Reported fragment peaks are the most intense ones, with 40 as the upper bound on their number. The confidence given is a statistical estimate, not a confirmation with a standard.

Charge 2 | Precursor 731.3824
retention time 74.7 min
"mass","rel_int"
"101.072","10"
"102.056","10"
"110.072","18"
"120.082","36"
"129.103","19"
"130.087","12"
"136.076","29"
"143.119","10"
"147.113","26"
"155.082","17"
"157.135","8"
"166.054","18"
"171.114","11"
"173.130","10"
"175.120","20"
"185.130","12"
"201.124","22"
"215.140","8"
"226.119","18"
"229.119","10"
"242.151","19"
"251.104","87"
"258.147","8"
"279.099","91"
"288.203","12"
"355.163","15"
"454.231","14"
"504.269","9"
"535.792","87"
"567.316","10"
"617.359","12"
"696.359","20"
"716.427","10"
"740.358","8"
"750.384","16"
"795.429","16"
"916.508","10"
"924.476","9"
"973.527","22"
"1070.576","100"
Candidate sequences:
- DYIPGAEVLEVEK | firm
Modifications: none
Formula: C66H104N14O23
Monoisotopic mass: 1460.7399 Da
Error: +7.1 ppm
Explained intensity: 71%
Cleavages seen: 8 of 12
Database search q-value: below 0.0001
Species: Homo sapiens
Residues whose order the peaks leave open: D1-Y2, A6-E7, E10-E12
Interpreted peaks:
- 1070.576: y10
- 279.099: b2
- 535.792: y10(2+)
- 251.104: a2
- 136.076: immonium Y
- 147.113: y1
- 201.124: int. EV-CO
- 973.527: y9
- 129.103: y1-H2O
- 226.119: int. PGA
- 155.082: int. PG
- 355.163: int. PGAE
- 454.231: int. PGAEV
- 130.087: y1-NH3
- 617.359: y5
- 229.119: int. EV
- 567.316: int. PGAEVL
- 716.427: y6
- 102.056: immonium E
- 916.508: y8
- 504.269: y4
- 258.147: y2-H2O

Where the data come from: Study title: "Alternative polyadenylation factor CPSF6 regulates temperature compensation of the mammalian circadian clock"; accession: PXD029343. Source species: Homo sapiens. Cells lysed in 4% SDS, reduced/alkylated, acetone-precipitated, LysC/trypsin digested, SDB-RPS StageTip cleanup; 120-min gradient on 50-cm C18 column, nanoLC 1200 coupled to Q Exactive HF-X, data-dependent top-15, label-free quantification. Experimental condition: strain: U-2 OS; material: cells. The sample was digested using trypsin. Fragmentation type: HCD.